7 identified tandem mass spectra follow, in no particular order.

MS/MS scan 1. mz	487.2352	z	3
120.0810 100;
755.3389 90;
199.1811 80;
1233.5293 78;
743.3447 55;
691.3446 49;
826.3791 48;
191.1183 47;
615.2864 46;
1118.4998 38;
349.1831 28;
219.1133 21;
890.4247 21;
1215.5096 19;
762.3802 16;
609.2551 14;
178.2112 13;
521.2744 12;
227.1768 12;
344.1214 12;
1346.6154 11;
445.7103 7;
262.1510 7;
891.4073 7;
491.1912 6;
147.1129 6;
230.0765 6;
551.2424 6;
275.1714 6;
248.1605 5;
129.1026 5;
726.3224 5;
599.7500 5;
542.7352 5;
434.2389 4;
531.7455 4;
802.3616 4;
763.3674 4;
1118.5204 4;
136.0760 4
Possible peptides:
* LLDGGNFQEHSSR 0.99
Fragment assignments:
imm. F	120.08
a(2)	199.18
b(2)	227.18
internal-DGG	230.08
y(2)	262.15
internal-DGGN	344.12
y(3)	349.18
y(7)^2	445.71
y(10)-17^2	551.24
y(5)	615.29
y(6)-17	726.32
y(6)	743.34
y(7)	890.42
y(10)	1118.50
y(11)-18	1215.51
y(11)	1233.53
y(12)	1346.62

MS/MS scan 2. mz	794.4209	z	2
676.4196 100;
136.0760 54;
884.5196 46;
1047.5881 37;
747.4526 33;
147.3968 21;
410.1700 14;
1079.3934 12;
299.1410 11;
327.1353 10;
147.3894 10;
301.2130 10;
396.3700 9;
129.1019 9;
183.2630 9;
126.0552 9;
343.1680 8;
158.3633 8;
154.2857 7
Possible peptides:
* YYTLYHAPPLPPR 0.90
Fragment assignments:
imm. Y	136.08
a(2)	299.14
b(2)	327.14
b(3)-18	410.17
y(6)	676.42
y(7)	747.45
y(8)	884.52
y(9)	1047.59

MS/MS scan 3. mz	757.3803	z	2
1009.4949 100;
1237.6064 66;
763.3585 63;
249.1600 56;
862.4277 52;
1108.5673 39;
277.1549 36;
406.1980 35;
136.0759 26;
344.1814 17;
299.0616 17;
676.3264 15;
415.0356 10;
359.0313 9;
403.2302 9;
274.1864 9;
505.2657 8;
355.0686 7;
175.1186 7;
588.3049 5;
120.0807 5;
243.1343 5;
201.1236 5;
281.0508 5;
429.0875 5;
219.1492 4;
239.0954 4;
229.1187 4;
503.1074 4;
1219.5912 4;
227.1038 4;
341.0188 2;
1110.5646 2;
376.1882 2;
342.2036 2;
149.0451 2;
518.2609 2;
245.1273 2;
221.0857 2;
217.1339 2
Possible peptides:
* YIEVFVSSADEVR 0.99
Fragment assignments:
imm. F	120.08
imm. Y	136.08
y(1)	175.12
internal-EV-28	201.12
internal-EV	229.12
internal-IE	243.13
a(2)	249.16
y(2)	274.19
b(2)	277.15
internal-IEV	342.20
internal-EVF	376.19
y(3)	403.23
b(3)	406.20
b(4)	505.27
y(4)	518.26
y(6)	676.33
y(7)	763.36
y(8)	862.43
y(9)	1009.49
y(10)	1108.57
y(11)-18	1219.59
y(11)	1237.61

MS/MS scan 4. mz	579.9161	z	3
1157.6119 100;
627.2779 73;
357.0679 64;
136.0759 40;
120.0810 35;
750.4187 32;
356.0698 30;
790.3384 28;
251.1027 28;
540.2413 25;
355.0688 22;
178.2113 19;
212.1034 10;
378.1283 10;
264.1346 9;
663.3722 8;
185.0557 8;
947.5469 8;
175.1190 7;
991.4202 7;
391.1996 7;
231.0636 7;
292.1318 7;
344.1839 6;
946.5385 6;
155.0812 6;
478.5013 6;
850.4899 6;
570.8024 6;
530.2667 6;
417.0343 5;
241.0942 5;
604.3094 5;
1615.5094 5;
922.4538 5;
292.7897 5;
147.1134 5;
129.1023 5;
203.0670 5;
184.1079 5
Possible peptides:
* DDFLQQNSYSSYDR 0.99
Fragment assignments:
imm. F	120.08
imm. Y	136.08
y(1)	175.12
a(2)	203.07
b(2)	231.06
b(3)	378.13
y(4)	540.24
y(5)	627.28
y(6)	790.34
y(8)	991.42

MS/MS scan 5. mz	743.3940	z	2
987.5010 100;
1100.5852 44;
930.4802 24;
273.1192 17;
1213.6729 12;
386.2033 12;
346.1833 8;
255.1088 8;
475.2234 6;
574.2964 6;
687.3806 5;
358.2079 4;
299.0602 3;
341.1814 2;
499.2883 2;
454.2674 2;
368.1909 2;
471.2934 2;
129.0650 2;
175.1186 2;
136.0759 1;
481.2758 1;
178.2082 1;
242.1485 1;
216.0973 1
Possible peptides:
* GSQLLGWGLVEGGGR 0.99
Fragment assignments:
y(1)	175.12
internal-SQ	216.10
internal-QL	242.15
b(3)-18	255.11
b(3)	273.12
y(4)	346.18
a(4)	358.21
b(4)-18	368.19
b(4)	386.20
a(5)	471.29
y(5)	475.22
b(5)-18	481.28
b(5)	499.29
y(6)	574.30
y(7)	687.38
y(9)	930.48
y(10)	987.50
y(11)	1100.59
y(12)	1213.67

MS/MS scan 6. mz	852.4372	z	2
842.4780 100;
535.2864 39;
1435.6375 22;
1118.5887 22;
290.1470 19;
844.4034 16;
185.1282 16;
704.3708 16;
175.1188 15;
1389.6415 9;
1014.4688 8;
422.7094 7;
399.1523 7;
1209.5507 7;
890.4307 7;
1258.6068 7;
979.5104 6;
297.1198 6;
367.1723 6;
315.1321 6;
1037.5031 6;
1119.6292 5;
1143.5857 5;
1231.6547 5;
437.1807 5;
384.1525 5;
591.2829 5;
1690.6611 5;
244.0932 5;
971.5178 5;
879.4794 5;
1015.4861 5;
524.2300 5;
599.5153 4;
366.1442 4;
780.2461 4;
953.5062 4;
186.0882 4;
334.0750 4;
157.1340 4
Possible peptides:
* ENASALFEPPLPQYK 0.99
Fragment assignments:
internal-AL-28	157.13
internal-AL	185.13
internal-NA	186.09
b(2)	244.09
b(3)-18	297.12
b(3)	315.13
b(4)-18	384.15
y(4)	535.29
y(7)	842.48
y(8)-18	953.51
y(8)	971.52
y(9)	1118.59
y(10)	1231.65

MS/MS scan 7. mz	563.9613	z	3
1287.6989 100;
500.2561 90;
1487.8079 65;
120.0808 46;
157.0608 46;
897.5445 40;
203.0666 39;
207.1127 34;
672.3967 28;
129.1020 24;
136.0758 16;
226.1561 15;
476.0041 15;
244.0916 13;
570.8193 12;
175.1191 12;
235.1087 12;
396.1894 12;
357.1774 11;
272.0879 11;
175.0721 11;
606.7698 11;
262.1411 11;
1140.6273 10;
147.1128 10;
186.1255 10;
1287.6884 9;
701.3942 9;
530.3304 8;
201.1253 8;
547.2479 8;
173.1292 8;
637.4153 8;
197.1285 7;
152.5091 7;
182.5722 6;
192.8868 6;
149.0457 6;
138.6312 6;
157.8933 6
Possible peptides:
* SDSLFNEPKPSIIDK 0.99
Fragment assignments:
imm. F	120.08
y(1)-18	129.10
y(1)	147.11
internal-SL-28	173.13
a(2)	175.07
internal-SL	201.13
b(2)	203.07
internal-PK	226.16
internal-NE	244.09
y(2)	262.14
b(3)-18	272.09
y(10)^2	570.82
y(6)	672.40
y(8)	897.54
y(10)	1140.63
y(11)	1287.70
y(13)	1487.81

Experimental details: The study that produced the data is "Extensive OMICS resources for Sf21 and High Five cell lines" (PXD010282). Organisms in this study: Spodoptera frugiperda and Trichoplusia ni. Cleavage enzyme: trypsin. Note that fragments of known charge are reported as if singly charged.